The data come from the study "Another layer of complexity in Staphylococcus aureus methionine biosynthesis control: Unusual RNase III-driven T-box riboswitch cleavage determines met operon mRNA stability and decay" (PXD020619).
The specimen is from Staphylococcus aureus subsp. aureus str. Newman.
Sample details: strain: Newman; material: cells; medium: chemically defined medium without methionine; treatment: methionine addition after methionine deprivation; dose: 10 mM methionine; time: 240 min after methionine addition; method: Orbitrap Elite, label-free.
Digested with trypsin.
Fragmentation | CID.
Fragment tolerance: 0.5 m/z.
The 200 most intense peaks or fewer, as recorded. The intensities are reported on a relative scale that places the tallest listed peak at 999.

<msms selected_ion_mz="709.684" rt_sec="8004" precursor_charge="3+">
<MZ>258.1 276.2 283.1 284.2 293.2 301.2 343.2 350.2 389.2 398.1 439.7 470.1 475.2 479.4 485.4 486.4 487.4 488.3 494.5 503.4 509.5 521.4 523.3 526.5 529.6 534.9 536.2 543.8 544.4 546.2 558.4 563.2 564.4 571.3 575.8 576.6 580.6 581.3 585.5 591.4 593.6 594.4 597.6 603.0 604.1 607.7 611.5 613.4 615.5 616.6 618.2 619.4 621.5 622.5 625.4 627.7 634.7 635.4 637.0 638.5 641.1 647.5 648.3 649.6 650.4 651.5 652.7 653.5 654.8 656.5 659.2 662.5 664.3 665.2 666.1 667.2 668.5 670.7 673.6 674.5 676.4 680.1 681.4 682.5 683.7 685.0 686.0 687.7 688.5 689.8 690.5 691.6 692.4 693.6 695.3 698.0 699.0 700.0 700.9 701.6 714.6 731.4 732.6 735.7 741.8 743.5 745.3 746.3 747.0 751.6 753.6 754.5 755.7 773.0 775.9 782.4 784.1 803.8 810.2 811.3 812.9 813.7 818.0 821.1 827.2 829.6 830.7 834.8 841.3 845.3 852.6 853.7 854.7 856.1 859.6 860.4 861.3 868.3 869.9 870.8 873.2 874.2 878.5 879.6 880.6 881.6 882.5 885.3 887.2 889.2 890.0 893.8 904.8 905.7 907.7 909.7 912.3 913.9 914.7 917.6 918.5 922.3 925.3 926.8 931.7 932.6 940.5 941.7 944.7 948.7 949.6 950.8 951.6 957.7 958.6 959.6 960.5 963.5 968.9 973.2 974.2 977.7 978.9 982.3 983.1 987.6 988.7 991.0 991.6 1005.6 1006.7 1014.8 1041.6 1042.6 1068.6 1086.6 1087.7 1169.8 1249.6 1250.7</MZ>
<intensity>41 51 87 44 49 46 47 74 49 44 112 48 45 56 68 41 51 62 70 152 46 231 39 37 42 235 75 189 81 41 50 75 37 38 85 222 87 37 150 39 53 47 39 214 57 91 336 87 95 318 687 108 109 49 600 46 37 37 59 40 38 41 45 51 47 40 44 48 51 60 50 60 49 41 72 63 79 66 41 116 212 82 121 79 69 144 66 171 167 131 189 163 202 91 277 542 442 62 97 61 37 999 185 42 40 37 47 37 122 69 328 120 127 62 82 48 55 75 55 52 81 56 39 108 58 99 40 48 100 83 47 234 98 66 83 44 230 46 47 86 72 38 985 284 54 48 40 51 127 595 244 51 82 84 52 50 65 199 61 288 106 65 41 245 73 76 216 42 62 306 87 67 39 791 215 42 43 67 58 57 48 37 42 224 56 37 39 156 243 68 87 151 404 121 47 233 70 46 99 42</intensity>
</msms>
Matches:
* VNSWKDVEQYFLDNIEK	99%
PTMs: none
Formula: C97H143N23O31
Share of listed intensity explained: 34%
Backbone bonds with an ion: 13 of 16
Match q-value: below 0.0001
Protein match: Putative 5'(3')-deoxyribonucleotidase (SAV0725, P66840)
Location: 164-180
Species: Staphylococcus aureus
Stretches of unproven order: K5-E8
Peak assignments:
y(2) 276.2
b(3) 301.2
y(3) 389.2
y(7)^2 439.7
y(4) 503.4
y(8)^2 521.4
b(9)-H2O^2 534.9
b(9)^2 543.8
y(9)^2 585.5
y(5) 618.2
y(5) 13C 619.4
b(10)^2 625.4
y(6) 731.4
y(6) 13C 732.6
b(12)^2 755.7
b(13)^2 812.9
y(13)^2 821.1
y(7) 878.5
y(7) 13C 879.6
y(14)^2 913.9
b(8)-H2O 940.5
b(8)-H2O 13C 941.7
y(15)^2 957.7
b(16)^2 991.0
y(16)^2 1014.8
y(8) 1041.6
y(8) 13C 1042.6
b(9) 1086.6
b(9) 13C 1087.7
b(10) 1249.6
b(10) 13C 1250.7